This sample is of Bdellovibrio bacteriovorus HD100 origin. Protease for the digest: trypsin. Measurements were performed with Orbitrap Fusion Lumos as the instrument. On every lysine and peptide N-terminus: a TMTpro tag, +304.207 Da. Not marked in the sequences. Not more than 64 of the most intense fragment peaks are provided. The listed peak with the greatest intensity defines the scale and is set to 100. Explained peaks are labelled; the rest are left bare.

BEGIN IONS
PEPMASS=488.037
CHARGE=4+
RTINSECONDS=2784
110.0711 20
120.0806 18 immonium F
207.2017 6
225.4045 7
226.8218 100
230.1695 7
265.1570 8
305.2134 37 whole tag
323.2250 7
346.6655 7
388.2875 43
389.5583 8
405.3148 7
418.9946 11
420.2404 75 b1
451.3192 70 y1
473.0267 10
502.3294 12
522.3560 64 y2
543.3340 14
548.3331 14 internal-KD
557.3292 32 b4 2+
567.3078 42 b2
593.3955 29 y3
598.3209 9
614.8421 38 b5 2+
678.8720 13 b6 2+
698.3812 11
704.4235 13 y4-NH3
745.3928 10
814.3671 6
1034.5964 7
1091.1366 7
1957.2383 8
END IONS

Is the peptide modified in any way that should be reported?
None.

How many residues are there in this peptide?
Peptide length = 9 residues.

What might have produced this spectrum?
1. DFNKDQAAK - 99%